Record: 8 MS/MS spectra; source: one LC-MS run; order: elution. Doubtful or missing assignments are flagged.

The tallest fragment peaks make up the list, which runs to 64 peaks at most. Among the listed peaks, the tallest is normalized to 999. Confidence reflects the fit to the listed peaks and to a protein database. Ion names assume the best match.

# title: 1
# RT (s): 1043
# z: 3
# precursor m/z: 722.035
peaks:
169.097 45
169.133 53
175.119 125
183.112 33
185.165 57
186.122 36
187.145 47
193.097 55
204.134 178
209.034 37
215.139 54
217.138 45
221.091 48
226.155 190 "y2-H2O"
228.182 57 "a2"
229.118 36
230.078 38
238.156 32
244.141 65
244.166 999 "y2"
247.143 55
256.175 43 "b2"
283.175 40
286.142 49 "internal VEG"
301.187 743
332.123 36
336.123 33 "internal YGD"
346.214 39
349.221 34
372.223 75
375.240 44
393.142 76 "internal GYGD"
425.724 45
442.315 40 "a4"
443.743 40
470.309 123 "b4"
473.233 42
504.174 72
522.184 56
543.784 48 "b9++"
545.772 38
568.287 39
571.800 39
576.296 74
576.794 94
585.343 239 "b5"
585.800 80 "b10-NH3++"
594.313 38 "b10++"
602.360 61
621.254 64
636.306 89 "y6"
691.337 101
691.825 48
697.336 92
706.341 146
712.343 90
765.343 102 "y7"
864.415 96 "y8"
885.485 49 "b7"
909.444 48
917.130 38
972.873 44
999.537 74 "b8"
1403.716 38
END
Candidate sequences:
1. RVTIDK[Carbamidomethyl]DNSTIVEGYGDPK (toss-up)
2. RVTIDKD[Carbamidomethyl]NSTIVEGYGDPK (long shot)
Same sequence; the site is what is uncertain.

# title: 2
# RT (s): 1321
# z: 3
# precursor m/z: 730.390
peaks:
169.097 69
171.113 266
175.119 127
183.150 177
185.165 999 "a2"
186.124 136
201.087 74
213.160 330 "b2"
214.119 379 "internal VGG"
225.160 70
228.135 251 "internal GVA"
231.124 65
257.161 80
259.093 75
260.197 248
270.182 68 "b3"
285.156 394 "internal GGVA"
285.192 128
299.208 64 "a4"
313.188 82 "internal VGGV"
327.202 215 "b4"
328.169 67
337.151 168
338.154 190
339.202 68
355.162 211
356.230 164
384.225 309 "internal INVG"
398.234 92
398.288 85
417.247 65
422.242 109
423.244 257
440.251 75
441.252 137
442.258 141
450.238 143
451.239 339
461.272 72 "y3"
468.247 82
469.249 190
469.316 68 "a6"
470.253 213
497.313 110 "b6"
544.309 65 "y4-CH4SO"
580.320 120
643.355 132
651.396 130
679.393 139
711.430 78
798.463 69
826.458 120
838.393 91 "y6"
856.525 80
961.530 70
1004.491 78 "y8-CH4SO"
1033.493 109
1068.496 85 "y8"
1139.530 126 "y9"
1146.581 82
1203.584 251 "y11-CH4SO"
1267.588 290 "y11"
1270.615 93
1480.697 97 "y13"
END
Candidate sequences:
1. IVGGVAVINVGAATETEM[Oxidation]K[Carbamidomethyl]EK (toss-up)
2. IVGGVAVINVGAATETEM[Oxidation]KEK[Carbamidomethyl] (long shot)
3. IVGGVAVINVGAATETEM[Oxidation]KE[Carbamidomethyl]K (long shot)
Same sequence; the site is what is uncertain.

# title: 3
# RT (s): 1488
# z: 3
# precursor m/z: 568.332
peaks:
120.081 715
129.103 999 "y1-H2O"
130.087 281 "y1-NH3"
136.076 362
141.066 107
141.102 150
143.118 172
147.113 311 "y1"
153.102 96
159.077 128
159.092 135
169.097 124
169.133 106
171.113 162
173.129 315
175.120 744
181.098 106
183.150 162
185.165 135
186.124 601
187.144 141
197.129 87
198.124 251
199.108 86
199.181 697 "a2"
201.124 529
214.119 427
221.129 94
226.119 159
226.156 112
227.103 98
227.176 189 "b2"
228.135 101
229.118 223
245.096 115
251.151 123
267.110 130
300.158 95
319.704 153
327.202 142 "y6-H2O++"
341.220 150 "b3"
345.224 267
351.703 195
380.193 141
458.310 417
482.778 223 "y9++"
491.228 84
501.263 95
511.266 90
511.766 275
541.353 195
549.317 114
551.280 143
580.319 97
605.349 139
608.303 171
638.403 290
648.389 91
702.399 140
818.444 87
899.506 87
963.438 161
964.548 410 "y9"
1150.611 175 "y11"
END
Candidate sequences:
1. LINVLGEPVD[Dehydrated]EKGPIK (long shot)
2. LINVLGEPVDE[Dehydrated]KGPIK (long shot)
Same sequence; the site is what is uncertain.

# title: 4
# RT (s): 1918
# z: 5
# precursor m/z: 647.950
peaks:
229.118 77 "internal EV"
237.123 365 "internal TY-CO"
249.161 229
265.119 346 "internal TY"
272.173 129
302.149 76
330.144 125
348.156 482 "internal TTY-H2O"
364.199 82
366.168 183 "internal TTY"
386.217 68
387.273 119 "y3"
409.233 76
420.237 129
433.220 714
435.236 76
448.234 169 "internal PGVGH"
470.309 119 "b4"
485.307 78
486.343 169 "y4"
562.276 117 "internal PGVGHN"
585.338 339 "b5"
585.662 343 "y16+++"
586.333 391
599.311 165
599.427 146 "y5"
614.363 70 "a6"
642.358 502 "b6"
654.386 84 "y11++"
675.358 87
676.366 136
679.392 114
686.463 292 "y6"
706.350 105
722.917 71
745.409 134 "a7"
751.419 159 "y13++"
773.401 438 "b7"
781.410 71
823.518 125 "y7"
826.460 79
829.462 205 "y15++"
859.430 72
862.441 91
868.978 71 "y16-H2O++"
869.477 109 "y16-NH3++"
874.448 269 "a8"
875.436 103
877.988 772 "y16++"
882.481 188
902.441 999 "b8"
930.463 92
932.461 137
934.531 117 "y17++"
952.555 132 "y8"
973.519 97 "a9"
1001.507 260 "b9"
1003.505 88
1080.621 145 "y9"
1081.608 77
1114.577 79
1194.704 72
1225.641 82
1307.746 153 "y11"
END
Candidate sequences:
1. VRLTN[Deamidated]GMEVTTYIPGVGHNLQEHSIVLVR as its M+2 isotope (very likely)
Calculated mass: 3232.7027 Da
Intensity explained: 66%
Backbone bonds with an ion: 18 of 28
Protein's organism: Nitrospira moscoviensis
Order not fixed by the main ion series: V1-T4, T10-Y12, G15-V16, G17-H18, N19-L20, L27-R29

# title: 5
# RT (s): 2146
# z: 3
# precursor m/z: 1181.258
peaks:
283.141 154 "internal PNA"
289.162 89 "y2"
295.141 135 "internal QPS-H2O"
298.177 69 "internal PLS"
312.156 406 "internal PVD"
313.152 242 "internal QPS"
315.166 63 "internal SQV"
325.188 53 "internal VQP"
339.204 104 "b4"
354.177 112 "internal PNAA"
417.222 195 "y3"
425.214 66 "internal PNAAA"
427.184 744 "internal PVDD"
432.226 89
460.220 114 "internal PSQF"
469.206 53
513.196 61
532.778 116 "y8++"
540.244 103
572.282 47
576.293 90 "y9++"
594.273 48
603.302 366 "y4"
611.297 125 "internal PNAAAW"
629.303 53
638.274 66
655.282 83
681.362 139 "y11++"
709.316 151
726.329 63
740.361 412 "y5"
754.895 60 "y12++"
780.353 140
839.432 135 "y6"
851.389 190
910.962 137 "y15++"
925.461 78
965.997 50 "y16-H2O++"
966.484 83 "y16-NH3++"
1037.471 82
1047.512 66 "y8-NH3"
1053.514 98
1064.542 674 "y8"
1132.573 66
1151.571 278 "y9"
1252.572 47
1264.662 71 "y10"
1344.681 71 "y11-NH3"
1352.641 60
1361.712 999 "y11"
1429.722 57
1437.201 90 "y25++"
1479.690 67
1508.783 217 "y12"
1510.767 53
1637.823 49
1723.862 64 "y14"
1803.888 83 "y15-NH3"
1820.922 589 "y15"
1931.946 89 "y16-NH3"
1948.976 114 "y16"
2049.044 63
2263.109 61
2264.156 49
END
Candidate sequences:
1. GALPVDDPNAAAWSQVQPSQFPLSPQVHWQNR as its M+1 isotope (likely)

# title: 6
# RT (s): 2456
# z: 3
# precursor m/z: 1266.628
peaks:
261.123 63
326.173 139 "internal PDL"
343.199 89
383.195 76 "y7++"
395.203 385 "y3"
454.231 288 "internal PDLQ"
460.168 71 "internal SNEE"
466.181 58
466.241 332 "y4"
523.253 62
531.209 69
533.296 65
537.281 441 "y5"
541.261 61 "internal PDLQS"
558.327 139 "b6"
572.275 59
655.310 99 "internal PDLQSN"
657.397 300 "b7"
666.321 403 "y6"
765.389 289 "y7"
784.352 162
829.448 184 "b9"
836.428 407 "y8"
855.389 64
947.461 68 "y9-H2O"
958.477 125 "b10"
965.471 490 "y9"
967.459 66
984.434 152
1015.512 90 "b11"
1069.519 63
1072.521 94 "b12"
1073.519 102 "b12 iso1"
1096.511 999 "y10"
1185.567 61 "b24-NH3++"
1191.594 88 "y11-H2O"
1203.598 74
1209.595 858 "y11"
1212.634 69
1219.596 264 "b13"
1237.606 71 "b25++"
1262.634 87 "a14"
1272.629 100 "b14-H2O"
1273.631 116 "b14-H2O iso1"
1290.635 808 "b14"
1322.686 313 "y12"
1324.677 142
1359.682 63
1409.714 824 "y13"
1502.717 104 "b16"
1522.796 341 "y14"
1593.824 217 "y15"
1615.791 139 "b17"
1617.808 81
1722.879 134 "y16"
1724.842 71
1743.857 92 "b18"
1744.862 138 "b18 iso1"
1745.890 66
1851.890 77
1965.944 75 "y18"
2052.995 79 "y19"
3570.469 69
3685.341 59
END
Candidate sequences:
1. KGLSTAVGDEGGFAPDLQSNEEALSLIMEAVEAAGYR as its M+2 isotope (near certain)
Calculated mass: 3794.8309 Da
Intensity explained: 86%
Backbone bonds with an ion: 26 of 36
Protein's organism: Nitrospira moscoviensis
Order not fixed by the main ion series: K1-A6, G8-D9, P15-D16, N20-E21, G35-R37

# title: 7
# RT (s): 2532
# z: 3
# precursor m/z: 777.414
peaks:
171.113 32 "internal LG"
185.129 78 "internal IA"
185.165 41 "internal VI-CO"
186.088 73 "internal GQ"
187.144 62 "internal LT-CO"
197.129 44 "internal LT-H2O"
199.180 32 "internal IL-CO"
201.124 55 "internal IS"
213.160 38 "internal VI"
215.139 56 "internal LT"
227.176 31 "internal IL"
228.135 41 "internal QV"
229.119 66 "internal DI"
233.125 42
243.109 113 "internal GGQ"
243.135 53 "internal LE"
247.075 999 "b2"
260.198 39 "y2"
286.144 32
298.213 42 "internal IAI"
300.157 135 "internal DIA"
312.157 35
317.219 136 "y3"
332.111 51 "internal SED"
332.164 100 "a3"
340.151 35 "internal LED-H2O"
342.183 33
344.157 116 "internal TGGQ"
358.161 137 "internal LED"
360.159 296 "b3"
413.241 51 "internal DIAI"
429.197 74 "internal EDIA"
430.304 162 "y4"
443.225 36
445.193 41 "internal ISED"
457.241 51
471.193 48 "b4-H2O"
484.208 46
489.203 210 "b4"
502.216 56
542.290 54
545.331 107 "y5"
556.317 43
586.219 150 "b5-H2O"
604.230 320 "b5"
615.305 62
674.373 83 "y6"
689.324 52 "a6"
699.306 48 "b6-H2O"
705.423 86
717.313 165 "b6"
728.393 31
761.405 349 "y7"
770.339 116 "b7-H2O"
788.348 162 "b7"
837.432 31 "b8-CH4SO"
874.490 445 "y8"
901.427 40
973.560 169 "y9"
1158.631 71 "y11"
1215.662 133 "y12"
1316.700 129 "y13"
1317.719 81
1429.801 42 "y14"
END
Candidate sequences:
1. [Formyl]-AM[Oxidation]LEDIAILTGGQVISEDLGIK (very likely)
Calculated mass: 2329.2087 Da
Intensity explained: 89%
Backbone bonds with an ion: 18 of 21
Protein's organism: Nitrospira moscoviensis
Order not fixed by the main ion series: A1-M2, G12-Q13, I21-K22

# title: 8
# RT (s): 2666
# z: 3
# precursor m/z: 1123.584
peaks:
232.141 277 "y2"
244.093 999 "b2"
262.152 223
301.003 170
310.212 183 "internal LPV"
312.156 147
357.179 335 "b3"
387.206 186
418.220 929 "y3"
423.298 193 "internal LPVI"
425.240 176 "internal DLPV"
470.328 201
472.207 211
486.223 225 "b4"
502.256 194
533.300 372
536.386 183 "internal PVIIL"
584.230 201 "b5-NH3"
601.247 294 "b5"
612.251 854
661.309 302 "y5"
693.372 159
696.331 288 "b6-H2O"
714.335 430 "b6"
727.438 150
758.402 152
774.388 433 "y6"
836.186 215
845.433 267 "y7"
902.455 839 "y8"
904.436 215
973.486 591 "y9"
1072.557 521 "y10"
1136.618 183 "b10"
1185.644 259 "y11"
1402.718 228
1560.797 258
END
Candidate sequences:
1. DQLEDLPVIILVNEGSASASEIVAGALQDWGR as its M+3 isotope (likely)
2. DQLEDLPVIILVN[Deamidated]EGSASASEIVAGALQDWGR as its M+2 isotope (long shot)
Deamidation and a 13C precursor both add about 1 Da.
Protein's organism: Nitrospira moscoviensis

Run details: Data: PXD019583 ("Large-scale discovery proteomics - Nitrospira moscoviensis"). The sample is from Nitrospira moscoviensis. Experimental condition: strain: M-1; genome: NZ_CP011801.1; material: cells; medium: NOB mineral salts medium with nitrite; setting: membrane bioreactor, steady state; extract: membrane protein fraction (DDM solubilised). Proteolytic enzyme: trypsin. The mass spectrometer used for acquisition was Q Exactive.